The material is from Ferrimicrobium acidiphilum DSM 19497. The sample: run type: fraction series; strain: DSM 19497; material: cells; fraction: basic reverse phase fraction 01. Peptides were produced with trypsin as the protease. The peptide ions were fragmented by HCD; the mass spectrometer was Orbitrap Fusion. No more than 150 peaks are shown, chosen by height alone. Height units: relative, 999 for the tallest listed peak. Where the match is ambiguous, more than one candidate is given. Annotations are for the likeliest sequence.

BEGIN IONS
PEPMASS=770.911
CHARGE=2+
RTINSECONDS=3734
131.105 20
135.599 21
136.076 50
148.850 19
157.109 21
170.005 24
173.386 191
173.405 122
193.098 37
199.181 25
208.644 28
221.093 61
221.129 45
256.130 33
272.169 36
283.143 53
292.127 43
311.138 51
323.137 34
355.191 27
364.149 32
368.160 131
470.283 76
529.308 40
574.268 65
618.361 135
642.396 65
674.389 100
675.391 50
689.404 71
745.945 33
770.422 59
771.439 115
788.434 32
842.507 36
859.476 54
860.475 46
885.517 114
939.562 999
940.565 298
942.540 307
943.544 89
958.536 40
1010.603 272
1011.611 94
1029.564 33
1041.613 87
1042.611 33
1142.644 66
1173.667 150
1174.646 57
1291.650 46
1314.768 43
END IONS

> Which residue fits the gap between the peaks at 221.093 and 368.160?
The gap equals 147.067 and corresponds to phenylalanine (F), which has a residue mass of 147.068.

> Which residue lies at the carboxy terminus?
Arginine, written R.

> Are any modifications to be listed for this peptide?
No modification to report.

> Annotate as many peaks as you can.
y_2 +PR (272.169); y_5 +TGV (529.308); y_6 +I (642.396); y_8 +TV (842.507); y_9 +P (939.562); y_9^2 (470.283); y_10 +A (1010.603); y_11 +Y (1173.667); b_2 +GY (221.093); b_3 +F (368.160); y_1-18 (157.109); a_2 (193.098); internal-YF-28 (283.143); internal-YF (311.138); imm Y (136.076); y_9 M+1 (940.565); y_10 M+1 (1011.611)

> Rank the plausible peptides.
GYFYAPTVITGVPR (0.99)
Probably co-isolated: TFDFAVANPPFSVK [z=2] - b_3 (364.149); y_6 (674.389); y_7 (788.434); y_9 (958.536)